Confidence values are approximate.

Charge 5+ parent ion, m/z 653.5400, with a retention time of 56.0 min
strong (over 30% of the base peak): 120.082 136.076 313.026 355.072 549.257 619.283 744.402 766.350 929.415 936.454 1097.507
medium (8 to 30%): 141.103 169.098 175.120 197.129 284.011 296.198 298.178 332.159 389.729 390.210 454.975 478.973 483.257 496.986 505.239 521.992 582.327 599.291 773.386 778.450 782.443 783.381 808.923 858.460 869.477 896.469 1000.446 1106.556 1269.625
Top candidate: MKETAEAYLGQPVKHAVITVPAYFNDSQR - strong, 90%
Mods: none | Molecular formula: C146H227N39O44S | Theoretical neutral mass: 3262.6445 Da | Explained intensity: 56% | Order not shown by the fragments: M1-V20, S27-Q28
Assignments:
1097.51 y9
549.26 y9^2
136.08 imm Y
619.28 y5
766.35 y6
929.42 y7
120.08 imm F
505.24 y4
390.21 y3
169.10 internal PA
197.13 internal PV
298.18 internal TVP
1000.45 y8
141.10 internal PA-28
332.16 internal PAY
175.12 y1

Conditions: Taxonomy: Homo sapiens. Protease used: trypsin. Acquired with HCD fragmentation.